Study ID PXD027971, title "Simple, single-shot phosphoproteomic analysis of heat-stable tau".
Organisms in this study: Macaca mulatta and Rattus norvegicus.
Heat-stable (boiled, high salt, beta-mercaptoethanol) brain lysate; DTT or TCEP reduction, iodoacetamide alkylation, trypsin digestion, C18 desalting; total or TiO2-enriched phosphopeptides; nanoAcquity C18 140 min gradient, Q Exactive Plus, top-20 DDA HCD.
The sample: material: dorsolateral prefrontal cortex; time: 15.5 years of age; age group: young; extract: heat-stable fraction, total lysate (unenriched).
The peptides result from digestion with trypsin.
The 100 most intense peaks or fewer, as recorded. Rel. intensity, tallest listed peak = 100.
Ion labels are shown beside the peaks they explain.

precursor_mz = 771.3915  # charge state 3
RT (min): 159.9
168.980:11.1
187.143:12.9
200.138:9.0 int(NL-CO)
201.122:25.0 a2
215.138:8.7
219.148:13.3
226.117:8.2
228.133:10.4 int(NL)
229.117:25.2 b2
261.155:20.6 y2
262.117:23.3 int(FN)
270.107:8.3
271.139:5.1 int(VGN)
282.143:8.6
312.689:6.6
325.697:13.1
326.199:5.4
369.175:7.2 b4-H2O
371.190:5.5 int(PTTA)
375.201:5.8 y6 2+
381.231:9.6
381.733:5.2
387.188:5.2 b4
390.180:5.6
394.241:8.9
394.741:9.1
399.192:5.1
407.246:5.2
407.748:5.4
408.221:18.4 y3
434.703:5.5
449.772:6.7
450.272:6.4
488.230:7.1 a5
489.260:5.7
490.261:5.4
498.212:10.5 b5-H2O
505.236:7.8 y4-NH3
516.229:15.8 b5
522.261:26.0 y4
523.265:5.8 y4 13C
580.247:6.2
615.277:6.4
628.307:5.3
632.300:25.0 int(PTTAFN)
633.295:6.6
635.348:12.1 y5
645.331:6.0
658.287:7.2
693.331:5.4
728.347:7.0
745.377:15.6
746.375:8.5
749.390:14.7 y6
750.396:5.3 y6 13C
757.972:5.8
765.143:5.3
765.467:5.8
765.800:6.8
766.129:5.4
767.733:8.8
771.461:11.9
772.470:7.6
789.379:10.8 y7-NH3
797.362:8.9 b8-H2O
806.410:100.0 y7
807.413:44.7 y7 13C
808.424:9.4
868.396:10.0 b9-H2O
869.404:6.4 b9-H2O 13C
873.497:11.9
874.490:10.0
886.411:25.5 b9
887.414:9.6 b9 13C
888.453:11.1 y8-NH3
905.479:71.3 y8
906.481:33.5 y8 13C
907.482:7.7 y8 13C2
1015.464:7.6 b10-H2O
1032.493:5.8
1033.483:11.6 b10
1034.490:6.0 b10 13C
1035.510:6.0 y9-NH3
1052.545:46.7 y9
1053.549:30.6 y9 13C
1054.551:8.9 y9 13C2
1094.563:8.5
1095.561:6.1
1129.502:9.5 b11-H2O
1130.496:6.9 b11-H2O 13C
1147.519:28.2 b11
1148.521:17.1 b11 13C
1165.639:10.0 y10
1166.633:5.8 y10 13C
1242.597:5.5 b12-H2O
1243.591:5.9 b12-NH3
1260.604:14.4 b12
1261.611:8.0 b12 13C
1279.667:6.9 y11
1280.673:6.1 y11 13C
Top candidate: VEGTEPTTAFNLFVGNLNFNK, 99%
Molecular formula: C105H158N26O33 | Monoisotopic mass: 2311.1485 Da | Precursor mass error: +1.8 ppm | Intensity explained: 71% | Precursor neutral mass: 2311.153 Da